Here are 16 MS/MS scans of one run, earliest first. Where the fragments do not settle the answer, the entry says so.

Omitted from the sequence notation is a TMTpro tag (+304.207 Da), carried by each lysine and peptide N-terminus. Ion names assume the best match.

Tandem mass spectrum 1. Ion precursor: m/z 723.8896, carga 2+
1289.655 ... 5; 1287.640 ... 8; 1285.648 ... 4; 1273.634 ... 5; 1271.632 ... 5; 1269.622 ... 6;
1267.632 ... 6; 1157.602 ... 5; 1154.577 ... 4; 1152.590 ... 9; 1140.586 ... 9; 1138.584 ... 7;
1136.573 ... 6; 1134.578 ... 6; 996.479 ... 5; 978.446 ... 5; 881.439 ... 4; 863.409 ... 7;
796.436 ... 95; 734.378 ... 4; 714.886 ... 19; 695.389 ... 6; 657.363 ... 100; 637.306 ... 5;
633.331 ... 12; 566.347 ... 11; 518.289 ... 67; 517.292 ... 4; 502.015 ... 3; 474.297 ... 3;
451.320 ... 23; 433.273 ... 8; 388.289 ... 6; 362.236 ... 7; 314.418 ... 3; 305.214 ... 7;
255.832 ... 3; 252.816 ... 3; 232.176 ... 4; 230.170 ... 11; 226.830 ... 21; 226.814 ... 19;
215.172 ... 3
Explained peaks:
m/z 451.320: y1
m/z 714.886: precursor-H2O(2+)
m/z 566.347: y2
m/z 433.273: b2
m/z 305.214: intact tag
m/z 362.236: b1
m/z 978.446: b7-H2O
m/z 881.439: b6
Candidate sequences:
#1 GAM(ox)TEADK, probability 0.50
#2 something else, probability 0.50
Measured neutral mass: 1445.765 Da

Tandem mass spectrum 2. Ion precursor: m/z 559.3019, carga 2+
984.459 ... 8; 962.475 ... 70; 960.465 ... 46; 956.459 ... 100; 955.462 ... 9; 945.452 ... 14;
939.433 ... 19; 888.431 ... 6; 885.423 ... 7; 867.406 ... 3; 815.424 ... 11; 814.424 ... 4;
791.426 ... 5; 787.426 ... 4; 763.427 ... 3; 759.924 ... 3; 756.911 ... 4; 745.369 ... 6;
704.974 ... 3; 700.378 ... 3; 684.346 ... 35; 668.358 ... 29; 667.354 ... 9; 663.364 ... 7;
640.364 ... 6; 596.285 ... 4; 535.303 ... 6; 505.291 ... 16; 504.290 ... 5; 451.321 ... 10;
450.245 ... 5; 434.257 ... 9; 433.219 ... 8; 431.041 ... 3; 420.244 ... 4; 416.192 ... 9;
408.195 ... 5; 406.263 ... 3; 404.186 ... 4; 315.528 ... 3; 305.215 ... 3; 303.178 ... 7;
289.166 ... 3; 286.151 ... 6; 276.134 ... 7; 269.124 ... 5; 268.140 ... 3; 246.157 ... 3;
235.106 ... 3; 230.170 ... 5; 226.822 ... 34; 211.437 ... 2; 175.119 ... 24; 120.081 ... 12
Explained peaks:
m/z 668.358: b3
m/z 175.119: y1
m/z 120.081: Imm-F
m/z 815.424: b4
m/z 433.219: y4-NH3
m/z 303.178: y3
m/z 286.151: y3-NH3
m/z 640.364: a3
m/z 450.245: y4
m/z 420.244: b1
m/z 787.426: a4
m/z 305.215: intact tag
m/z 246.157: y2
Candidate sequences:
#1 DTFFGAR, probability 0.75
#2 something else, probability 0.25
Measured neutral mass: 1116.589 Da

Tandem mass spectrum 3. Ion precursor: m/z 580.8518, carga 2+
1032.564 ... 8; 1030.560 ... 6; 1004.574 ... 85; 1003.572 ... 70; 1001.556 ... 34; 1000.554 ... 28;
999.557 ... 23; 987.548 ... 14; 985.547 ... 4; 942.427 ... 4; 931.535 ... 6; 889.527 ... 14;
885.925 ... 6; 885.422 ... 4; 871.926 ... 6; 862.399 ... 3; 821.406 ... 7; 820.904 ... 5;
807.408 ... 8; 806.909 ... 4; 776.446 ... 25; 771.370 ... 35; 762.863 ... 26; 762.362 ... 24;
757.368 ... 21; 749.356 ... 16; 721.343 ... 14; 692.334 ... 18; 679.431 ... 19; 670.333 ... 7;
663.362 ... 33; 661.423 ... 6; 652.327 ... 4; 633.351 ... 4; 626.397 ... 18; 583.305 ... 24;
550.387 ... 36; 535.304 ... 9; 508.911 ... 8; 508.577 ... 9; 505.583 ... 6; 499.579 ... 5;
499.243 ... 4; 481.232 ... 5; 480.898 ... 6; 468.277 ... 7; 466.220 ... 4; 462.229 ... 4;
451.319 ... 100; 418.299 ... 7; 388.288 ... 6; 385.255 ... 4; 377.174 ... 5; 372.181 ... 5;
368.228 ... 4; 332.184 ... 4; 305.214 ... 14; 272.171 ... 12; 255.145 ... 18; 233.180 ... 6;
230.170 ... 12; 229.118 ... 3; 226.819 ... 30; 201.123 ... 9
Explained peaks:
m/z 663.362: b3
m/z 776.446: b4
m/z 255.145: y2-NH3
m/z 626.397: y5
m/z 889.527: b5
m/z 305.214: intact tag
m/z 272.171: y2
m/z 535.304: b2
m/z 385.255: y3
m/z 368.228: y3-NH3
Candidate sequences:
#1 TEQILPR, probability 0.35
#2 something else, probability 0.65
Measured neutral mass: 1159.689 Da

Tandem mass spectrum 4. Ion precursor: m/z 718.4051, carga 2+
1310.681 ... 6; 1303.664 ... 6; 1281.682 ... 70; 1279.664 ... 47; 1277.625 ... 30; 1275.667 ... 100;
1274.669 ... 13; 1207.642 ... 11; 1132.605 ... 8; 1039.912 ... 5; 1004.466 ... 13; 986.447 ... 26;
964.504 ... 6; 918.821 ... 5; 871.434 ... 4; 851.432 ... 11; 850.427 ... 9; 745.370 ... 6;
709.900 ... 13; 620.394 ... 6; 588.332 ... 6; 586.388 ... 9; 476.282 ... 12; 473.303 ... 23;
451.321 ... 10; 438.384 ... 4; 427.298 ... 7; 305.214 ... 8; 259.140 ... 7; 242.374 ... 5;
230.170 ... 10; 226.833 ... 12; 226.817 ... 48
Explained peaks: -
Candidate sequences: no confident match
Measured neutral mass: 1434.796 Da

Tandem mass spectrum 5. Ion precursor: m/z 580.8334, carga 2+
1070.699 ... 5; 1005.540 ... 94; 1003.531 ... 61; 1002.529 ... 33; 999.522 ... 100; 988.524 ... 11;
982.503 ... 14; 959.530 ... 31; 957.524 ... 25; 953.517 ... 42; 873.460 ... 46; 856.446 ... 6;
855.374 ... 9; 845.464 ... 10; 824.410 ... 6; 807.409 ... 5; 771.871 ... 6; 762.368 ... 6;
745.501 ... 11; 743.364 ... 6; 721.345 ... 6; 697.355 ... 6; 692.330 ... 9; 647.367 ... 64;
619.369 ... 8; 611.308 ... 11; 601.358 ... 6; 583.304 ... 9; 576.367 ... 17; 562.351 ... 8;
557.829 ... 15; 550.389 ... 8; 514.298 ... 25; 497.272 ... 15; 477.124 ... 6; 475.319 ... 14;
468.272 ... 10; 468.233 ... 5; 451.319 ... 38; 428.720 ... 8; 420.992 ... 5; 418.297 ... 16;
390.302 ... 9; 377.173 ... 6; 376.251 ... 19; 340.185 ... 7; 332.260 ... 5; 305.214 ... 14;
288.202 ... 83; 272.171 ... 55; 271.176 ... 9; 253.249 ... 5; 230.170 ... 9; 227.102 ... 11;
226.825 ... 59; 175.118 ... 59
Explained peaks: -
Candidate sequences: unassigned
Measured neutral mass: 1159.652 Da

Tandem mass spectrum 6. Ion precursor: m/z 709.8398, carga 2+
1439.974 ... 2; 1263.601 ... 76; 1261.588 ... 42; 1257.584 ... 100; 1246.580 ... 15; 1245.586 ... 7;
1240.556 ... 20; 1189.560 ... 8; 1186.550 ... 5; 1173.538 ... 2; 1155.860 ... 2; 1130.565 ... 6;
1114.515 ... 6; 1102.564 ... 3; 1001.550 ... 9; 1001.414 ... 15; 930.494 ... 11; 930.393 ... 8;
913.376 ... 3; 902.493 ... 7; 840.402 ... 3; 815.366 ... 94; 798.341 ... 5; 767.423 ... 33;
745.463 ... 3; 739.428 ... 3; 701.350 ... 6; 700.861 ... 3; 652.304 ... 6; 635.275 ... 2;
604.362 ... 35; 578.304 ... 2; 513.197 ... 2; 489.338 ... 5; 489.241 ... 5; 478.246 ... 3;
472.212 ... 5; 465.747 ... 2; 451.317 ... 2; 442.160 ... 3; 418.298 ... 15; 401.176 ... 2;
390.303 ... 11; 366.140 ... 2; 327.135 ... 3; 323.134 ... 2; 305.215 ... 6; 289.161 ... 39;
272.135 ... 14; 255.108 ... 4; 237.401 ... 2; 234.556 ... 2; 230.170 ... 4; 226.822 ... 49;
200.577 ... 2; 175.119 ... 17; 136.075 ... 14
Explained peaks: -
Candidate sequences: no confident match
Measured neutral mass: 1417.665 Da
A peptide near this m/z would explain some peaks: LADYYAENR (2+), giving y1 175.119, y2 289.161, y4 489.241, b2 489.338, b3 604.362, y5 652.304, b4 767.423, y6 815.366, y7 930.393, b5 930.494, b7 1130.565

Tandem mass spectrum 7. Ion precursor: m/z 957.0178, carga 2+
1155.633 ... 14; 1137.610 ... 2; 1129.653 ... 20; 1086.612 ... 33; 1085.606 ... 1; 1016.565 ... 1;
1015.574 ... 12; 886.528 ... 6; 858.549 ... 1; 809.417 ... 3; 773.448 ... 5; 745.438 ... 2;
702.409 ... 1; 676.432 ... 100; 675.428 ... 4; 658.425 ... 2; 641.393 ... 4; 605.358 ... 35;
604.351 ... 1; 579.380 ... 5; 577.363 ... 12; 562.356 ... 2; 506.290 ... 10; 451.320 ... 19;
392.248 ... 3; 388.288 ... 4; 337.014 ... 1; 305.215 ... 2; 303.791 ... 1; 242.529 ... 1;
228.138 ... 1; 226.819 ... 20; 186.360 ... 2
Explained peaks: -
Candidate sequences: not identified
Measured neutral mass: 1912.021 Da

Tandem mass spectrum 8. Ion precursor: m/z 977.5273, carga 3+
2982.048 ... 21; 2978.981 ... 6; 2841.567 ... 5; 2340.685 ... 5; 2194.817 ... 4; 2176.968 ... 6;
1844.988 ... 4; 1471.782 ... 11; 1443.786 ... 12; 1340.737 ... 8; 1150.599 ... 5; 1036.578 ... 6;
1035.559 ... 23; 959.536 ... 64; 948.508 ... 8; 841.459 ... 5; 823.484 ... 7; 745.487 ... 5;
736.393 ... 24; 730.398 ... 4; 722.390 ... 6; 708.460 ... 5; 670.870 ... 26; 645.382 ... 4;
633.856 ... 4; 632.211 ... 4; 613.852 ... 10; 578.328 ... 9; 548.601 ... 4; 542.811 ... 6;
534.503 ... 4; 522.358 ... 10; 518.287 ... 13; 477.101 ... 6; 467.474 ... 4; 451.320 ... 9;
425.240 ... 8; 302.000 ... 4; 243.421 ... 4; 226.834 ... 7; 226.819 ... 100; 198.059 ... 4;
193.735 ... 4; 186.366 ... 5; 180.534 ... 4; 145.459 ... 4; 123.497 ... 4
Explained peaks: -
Candidate sequences: no confident match
Measured neutral mass: 2929.560 Da

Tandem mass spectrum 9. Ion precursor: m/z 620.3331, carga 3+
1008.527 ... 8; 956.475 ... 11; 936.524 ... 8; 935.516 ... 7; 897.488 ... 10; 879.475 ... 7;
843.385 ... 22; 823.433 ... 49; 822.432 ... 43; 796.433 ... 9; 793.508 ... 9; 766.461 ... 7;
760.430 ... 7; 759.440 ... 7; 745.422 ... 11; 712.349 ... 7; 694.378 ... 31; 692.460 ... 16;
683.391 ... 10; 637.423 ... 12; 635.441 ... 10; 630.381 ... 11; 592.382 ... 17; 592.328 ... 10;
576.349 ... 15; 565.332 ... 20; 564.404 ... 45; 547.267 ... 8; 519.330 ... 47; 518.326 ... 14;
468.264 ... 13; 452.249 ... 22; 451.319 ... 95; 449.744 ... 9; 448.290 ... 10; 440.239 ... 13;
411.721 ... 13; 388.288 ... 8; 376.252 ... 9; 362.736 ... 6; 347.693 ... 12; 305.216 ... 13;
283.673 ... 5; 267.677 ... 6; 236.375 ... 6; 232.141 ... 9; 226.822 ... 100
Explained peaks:
m/z 451.319: y1
m/z 843.385: b4
m/z 305.216: intact tag
m/z 637.423: y3
m/z 956.475: b5
m/z 547.267: b6(2+)
m/z 766.461: y4
m/z 712.349: b3
Candidate sequences:
#1 YDEMLHEVSK, probability 0.80
#2 something else, probability 0.20
Measured neutral mass: 1857.977 Da
Probable second peptide in the scan: M(ox)IEQIETGAIK (3+), giving y2 564.404, b2 565.332, y3 635.441, y4 692.460, b3 694.378, y5 793.508, b4 822.432, b5 935.516

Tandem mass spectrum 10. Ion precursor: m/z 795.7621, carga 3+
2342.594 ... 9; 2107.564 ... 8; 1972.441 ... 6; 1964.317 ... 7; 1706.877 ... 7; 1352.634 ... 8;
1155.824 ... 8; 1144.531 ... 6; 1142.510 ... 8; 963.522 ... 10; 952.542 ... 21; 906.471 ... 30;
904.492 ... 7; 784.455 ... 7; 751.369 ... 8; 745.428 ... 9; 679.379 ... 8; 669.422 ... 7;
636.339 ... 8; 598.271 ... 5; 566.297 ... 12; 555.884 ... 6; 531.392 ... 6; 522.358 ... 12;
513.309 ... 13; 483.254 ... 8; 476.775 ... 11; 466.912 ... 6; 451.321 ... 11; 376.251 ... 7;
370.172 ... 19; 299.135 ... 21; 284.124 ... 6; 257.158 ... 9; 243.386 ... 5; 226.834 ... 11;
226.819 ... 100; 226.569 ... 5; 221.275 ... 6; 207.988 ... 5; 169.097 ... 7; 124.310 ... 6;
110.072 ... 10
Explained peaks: -
Candidate sequences: unassigned
Measured neutral mass: 2384.264 Da

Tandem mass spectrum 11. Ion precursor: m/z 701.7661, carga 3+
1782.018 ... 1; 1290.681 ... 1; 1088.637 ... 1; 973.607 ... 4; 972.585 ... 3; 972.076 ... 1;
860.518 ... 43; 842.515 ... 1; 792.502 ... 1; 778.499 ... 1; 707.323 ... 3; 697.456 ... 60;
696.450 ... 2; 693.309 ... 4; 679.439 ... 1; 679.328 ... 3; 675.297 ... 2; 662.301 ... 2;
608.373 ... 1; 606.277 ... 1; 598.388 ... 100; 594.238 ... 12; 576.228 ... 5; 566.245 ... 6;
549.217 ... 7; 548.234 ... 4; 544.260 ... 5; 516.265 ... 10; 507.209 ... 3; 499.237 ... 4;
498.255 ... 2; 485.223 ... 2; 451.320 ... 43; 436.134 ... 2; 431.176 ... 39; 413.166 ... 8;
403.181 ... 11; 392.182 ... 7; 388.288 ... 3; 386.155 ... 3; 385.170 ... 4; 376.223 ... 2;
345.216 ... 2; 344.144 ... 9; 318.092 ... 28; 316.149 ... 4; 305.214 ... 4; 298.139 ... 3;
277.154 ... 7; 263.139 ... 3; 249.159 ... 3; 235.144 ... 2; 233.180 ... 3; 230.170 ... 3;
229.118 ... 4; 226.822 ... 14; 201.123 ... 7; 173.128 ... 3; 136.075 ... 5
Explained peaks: -
Candidate sequences: unidentified
Measured neutral mass: 2102.276 Da

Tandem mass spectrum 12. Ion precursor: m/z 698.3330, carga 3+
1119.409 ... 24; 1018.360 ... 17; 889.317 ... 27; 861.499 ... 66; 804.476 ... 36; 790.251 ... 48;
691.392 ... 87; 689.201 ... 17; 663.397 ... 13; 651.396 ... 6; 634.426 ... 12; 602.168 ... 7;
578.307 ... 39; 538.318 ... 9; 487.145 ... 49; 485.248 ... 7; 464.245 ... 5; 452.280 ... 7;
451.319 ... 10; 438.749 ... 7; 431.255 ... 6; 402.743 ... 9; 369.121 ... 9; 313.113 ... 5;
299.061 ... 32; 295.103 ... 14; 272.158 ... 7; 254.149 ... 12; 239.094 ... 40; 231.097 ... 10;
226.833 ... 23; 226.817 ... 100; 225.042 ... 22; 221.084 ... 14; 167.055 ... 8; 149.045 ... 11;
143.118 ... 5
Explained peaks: -
Candidate sequences: unassigned
Measured neutral mass: 2091.977 Da

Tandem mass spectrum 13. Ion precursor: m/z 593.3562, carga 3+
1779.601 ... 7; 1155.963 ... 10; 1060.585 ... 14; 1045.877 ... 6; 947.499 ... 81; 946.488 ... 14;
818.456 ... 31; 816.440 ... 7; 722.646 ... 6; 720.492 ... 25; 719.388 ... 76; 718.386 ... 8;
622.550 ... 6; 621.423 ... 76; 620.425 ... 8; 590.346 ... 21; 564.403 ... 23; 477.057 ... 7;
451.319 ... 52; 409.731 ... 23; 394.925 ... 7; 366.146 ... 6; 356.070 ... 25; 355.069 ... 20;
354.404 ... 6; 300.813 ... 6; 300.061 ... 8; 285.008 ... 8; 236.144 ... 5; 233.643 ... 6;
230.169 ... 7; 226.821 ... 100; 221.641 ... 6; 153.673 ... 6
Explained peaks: -
Candidate sequences: no reliable match
Measured neutral mass: 1777.047 Da
A peptide near this m/z would explain some peaks: VGEEVEIVGIK (3+), giving y1 451.319, y2 564.403, b3 590.346, y3 621.423, b4 719.388, y4 720.492, b5 818.456, b6 947.499, b7 1060.585

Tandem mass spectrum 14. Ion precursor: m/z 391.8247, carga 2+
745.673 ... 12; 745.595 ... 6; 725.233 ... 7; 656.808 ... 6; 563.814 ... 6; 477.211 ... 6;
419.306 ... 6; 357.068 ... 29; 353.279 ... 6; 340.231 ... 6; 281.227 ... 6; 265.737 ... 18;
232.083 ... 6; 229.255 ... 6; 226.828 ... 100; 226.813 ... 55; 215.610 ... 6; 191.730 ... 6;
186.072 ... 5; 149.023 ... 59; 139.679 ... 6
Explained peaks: -
Candidate sequences: no reliable match
Measured neutral mass: 781.635 Da

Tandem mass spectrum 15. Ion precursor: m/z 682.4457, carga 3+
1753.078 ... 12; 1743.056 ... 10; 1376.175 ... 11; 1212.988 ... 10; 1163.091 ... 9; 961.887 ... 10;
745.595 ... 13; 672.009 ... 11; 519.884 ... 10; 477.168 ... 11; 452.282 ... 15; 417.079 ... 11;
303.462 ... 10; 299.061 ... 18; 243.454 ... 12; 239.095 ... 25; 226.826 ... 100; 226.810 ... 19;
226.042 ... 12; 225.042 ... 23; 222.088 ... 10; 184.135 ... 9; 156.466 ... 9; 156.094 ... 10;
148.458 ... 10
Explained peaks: -
Candidate sequences: none found
Measured neutral mass: 2044.315 Da

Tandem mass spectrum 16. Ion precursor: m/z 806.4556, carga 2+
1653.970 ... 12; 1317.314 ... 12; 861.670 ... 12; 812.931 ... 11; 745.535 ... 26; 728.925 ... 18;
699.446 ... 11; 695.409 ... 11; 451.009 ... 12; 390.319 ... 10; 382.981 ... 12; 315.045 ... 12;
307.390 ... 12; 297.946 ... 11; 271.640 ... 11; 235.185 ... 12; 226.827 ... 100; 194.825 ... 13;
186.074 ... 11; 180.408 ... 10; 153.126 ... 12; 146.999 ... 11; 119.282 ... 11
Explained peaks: -
Candidate sequences: no peptide assigned
Measured neutral mass: 1610.897 Da

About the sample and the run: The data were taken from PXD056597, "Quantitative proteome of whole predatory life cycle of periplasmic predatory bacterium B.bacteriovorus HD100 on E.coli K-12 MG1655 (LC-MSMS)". The sample originates from Bdellovibrio bacteriovorus HD100. Conditions of this sample: strain: HD100 and K-12 MG1655; material: cell pellet; genotype: wild type; medium: Ca/HEPES buffer. Digestion: trypsin. These spectra were measured on Orbitrap Fusion Lumos.